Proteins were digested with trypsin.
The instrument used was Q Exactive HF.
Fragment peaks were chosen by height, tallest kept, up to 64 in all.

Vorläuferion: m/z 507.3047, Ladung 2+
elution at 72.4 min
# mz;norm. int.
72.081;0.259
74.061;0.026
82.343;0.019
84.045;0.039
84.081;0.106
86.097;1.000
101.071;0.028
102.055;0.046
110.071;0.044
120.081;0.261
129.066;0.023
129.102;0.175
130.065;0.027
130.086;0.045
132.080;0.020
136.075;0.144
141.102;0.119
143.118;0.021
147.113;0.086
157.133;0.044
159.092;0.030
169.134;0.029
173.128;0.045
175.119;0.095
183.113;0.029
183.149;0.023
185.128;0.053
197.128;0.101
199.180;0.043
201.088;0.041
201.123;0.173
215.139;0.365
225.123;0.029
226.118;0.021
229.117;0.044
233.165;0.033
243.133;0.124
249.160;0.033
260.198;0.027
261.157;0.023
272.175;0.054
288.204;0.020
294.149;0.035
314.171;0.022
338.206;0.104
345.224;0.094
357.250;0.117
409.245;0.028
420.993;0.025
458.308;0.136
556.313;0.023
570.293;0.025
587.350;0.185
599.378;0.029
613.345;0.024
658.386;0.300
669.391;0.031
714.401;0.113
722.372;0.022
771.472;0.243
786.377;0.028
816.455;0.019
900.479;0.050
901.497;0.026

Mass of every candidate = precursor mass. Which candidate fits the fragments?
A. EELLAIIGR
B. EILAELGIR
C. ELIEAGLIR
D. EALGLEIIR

EILAELGIR, listed as B. The b and y ion matches total 4 for A, 8 for B, 6 for C and 4 for D.

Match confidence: 99%
Annotated peaks: 175.119 [y1]; 288.204 [y2]; 345.224 [y3]; 458.308 [y4]; 587.350 [y5]; 658.386 [y6]; 771.472 [y7]; 243.133 [b2]; 225.123 [b2-H2O]; 338.206 [b3-H2O]; 409.245 [b4-H2O]; 102.055 [a1]; 215.139 [a2]; 157.133 [int. LA-CO]; 185.128 [int. LA]; 201.088 [int. AE]; 314.171 [int. LAE]; 84.045 [immonium E-H2O]; 86.097 [immonium L/I]